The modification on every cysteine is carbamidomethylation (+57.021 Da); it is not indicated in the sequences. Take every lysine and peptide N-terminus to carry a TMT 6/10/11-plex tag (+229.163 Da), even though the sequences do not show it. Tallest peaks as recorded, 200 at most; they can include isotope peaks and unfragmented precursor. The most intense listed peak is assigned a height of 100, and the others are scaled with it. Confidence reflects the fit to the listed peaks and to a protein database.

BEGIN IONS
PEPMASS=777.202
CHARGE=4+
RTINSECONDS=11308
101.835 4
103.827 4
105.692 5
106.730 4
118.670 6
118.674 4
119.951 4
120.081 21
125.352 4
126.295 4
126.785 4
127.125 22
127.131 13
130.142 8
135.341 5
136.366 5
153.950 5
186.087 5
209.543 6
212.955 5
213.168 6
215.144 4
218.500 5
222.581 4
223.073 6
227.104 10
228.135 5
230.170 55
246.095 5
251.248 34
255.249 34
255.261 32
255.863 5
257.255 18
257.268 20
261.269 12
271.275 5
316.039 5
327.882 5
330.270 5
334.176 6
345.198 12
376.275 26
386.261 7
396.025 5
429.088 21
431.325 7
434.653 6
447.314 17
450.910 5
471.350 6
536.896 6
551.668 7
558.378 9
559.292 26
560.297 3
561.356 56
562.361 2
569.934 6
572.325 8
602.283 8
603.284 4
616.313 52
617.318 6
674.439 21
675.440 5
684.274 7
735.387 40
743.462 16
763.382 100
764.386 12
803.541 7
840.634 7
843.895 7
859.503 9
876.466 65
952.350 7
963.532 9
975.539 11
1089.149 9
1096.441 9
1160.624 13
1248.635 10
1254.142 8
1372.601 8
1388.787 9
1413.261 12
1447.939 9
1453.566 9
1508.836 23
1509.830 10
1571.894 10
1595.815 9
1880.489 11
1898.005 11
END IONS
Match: DVDGFLVGGASLKPEFIDIINAK
ID confidence: almost certain
Could also be: none
Share of listed intensity explained: 53%
Bonds covered: 12 of 22
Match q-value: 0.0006
Protein match: Triosephosphate isomerase (A0A3Q2DJX4)
Protein's organism: Cyprinodon variegatus
Order not fixed by the main ion series: V2-D3, G8-A10, S11-K13, P14-I19
Peak labels:
imm F 120.08
tag reporter 127.13
tag reporter 127.13
tag reporter 130.14
int(GGA) 186.09
intact tag 230.17
b1 345.20
y1 376.28
y2 447.31
int(SLK) 558.38
b3 559.29
b3 13C 560.30
y3 561.36
y3 13C 562.36
int(PEFID) 602.28
int(PEFID) 13C 603.28
b4 616.31
b4 13C 617.32
y4 674.44
y4 13C 675.44
a5 735.39
b5 763.38
b5 13C 764.39
b13++ 859.50
b6 876.47
b15-H2O++ 963.53
b7 975.54
b10 1160.62
y10 1388.79

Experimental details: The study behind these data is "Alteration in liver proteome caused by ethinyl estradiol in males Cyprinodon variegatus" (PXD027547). The sample was obtained from Cyprinodon variegatus. The sample: run type: fraction series; material: liver; sex: male; TMT mix: 5 ethinyl estradiol 100 ng/L pools and 5 solvent control (DMSO) pools; time: 7 days exposure. The digesting enzyme was trypsin. Acquired on LTQ Orbitrap Elite.